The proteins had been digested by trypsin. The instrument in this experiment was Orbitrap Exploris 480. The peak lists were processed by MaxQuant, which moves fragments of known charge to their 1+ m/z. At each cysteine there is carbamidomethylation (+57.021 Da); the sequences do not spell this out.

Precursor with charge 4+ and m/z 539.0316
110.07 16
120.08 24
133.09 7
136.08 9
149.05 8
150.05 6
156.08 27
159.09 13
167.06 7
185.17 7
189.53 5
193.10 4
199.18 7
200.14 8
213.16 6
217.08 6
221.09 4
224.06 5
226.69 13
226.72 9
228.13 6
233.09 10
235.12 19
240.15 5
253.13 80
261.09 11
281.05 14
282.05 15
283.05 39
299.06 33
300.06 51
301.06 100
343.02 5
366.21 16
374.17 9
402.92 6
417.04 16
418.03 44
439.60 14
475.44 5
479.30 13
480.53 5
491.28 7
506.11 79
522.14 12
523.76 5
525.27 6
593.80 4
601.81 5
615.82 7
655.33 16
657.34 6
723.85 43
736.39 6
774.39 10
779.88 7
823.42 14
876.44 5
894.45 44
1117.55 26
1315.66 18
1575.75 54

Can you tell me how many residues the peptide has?
It contains 19 residues.

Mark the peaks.
156.08 y1, 253.13 y2, 366.21 y3, 479.30 y4, 240.15 y4^2+, 261.09 b2, 374.17 b3, 523.76 b9^2+, 1117.55 b10, 615.82 b11^2+, 723.85 b13^2+, 1575.75 b14, 894.45 b16^2+, 235.12 y2-H2O, 657.34 b12-H2O^2+, 233.09 a2, 110.07 H immonium

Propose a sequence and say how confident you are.
MEIVDHALHALTDEVIIPH - 0.99